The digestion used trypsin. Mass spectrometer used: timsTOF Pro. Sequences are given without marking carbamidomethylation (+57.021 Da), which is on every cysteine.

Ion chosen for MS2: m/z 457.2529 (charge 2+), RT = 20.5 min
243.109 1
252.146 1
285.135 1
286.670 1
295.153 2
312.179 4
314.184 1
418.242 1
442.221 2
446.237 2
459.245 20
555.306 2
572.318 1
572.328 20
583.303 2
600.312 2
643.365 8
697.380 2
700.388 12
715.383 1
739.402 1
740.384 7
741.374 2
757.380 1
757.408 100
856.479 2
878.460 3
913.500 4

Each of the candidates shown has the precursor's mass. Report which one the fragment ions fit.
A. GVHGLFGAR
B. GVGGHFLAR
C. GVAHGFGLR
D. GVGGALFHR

It's D: GVGGALFHR. Looking at matched b and y ions, we get 3 for A, 5 for B, 3 for C and 8 for D.

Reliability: very strong
Peaks accounted for: {"757.408": "y7", "572.328": "y4", "459.245": "y3", "700.388": "y6", "643.365": "y5", "740.384": "y7-NH3", "913.500": "parent", "312.179": "y2", "555.306": "y4-NH3", "442.221": "y3-NH3", "856.479": "y8", "295.153": "y2-NH3", "286.670": "y4^2", "285.135": "int(FH)"}